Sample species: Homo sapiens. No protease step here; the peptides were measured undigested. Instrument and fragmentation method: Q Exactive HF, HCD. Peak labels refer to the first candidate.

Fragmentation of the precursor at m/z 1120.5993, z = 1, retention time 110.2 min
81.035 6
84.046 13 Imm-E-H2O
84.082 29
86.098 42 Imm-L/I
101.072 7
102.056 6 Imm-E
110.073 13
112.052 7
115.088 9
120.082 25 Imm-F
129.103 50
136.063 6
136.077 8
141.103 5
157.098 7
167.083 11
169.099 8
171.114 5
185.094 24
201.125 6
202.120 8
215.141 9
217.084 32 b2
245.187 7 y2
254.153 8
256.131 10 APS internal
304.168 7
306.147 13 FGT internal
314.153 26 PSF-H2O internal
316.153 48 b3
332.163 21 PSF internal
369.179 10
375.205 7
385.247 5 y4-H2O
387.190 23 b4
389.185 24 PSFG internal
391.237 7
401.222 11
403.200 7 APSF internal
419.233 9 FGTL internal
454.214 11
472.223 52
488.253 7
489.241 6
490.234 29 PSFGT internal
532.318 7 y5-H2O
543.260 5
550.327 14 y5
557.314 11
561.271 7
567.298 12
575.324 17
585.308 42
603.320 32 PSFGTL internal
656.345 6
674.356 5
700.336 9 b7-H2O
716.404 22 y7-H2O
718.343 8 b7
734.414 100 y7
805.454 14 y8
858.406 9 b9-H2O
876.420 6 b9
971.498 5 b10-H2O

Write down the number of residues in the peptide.
11 amino acid residues.

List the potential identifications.
SEVAPSFGTLL (confidence 99%)

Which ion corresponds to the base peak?
m/z 734.414 is labelled y7, which refers to the last 7 residues (PSFGTLL), charge 1+.